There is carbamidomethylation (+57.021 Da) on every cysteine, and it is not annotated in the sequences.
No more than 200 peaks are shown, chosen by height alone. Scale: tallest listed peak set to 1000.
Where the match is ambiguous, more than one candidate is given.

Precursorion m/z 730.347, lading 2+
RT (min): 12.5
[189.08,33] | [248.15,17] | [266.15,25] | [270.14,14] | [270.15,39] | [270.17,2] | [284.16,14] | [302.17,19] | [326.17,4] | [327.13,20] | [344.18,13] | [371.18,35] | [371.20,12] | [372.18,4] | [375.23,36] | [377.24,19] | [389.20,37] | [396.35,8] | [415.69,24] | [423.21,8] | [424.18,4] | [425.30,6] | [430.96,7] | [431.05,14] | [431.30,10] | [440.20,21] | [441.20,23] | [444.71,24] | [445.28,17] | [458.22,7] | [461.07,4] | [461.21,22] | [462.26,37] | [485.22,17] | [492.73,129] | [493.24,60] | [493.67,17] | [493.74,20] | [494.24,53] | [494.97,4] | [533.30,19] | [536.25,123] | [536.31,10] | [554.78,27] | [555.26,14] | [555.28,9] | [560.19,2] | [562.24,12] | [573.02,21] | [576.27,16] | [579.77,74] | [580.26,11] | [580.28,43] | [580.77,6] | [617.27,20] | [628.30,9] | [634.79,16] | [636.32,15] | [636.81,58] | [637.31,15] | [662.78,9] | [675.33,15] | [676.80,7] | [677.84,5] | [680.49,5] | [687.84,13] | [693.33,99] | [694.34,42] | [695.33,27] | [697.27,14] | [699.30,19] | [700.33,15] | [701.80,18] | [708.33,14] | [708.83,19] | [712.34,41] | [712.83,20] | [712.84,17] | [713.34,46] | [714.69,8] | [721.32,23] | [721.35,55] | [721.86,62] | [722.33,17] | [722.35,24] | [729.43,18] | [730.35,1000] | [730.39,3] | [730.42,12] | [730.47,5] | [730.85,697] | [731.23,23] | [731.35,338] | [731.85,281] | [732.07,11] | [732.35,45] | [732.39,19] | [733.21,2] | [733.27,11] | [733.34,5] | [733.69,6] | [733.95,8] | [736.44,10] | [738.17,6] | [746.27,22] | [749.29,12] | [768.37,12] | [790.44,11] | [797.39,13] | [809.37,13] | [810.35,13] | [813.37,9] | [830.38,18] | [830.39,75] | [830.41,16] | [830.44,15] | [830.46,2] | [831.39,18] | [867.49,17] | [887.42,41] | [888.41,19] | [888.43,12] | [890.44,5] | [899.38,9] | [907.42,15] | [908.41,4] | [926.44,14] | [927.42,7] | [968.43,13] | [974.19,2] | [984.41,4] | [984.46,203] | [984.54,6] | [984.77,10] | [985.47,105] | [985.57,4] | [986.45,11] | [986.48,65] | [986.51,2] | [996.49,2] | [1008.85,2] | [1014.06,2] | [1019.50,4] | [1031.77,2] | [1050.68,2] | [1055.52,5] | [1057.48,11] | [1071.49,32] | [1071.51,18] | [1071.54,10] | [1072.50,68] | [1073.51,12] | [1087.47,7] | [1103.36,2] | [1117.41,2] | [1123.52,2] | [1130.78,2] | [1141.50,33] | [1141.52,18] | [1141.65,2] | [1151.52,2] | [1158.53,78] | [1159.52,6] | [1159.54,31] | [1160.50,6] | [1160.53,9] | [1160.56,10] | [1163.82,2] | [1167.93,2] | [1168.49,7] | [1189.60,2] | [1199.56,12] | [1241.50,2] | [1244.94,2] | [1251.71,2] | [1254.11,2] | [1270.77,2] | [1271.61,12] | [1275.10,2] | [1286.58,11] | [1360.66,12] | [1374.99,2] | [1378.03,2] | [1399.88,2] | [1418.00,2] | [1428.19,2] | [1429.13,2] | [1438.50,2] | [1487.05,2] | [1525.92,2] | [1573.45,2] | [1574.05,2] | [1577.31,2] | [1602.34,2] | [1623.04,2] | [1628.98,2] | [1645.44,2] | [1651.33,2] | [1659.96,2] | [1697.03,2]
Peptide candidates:
1) STISSPGHCASLSR: 99%
PTMs: only the fixed ones
Elemental formula: C58H98N20O22S
Bond coverage: 10 of 13
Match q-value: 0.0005
Protein: Regenerating islet-derived protein 3-alpha (REG3A, Q06141)
Position in protein: 138-151
Protein's organism: Homo sapiens
Termini: one end was not made by the enzyme
Order taken from the database: S1-T2, L12-R14
Explained peaks: b2 (189.08); b3-H2O (284.16); b3 (302.17); b4-H2O (371.18); b4-H2O isotope (372.18); y3 (375.23); b4 (389.20); y7²⁺ (415.69); b5-H2O (458.22); y4 (462.26); y9²⁺ (492.73); y9²⁺ isotope (493.24); y9²⁺ 2nd isotope (493.74); y5 (533.30); y10²⁺ (536.25); y11²⁺ (579.77); y12²⁺ (636.32); y6-H2O (675.33); y13-H2O²⁺ (677.84); y6 (693.33); y6 isotope (694.34); prec-H2O²⁺ (721.35); prec²⁺ (730.35); y7-NH3 (813.37); y7 (830.39); y8 (887.42); y9 (984.46); y9 isotope (985.47); y10 (1071.51); y11-NH3 (1141.50); y11 (1158.53); y11 isotope (1159.54); y12 (1271.61)

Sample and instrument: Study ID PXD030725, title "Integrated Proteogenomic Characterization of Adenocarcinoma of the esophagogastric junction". The analysed material came from Homo sapiens. Conditions of this sample: material: esophagogastric junction tissue. The proteins underwent trypsin digestion. Instrument of acquisition: autoflex.